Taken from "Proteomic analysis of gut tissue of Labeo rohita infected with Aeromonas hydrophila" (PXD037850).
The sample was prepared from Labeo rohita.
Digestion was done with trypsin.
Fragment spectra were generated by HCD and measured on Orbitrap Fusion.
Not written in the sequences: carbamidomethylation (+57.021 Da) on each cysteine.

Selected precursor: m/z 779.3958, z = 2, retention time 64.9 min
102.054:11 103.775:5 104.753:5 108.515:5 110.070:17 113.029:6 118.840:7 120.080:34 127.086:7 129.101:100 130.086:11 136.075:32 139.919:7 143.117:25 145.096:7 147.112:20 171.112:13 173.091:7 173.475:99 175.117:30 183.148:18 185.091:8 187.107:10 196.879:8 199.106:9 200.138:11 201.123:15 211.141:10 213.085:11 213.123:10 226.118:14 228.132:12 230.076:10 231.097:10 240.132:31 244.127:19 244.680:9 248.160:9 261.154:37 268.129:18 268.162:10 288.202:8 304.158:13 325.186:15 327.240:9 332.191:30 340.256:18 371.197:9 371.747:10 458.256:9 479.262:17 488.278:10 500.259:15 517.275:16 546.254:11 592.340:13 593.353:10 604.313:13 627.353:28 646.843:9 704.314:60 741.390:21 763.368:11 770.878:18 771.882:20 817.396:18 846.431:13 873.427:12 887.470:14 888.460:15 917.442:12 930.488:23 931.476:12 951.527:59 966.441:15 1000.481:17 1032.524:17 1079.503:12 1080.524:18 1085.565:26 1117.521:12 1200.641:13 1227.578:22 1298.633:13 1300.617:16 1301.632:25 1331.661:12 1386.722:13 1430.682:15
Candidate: KESETYLDLFANK (0.99)
Modifications: none | Molecular formula: C70H108N16O24 | Theoretical neutral mass: 1556.7722 Da | Precursor mass error: +3.1 ppm | Intensity explained: 27% | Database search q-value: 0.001 | Stretches of unproven order: K1-E2, S3-D8
Ions assigned:
- Imm-E, 102.054
- Imm-F, 120.080
- y1-H2O, 129.101
- y1-NH3, 130.086
- Imm-Y, 136.075
- y1, 147.112
- b2-H2O, 240.132
- y2-NH3, 244.127
- y2, 261.154
- y3, 332.191
- y4, 479.262
- y5, 592.340
- p-NH3^2, 770.878
- b8, 966.441
- b9, 1079.503
- y11, 1300.617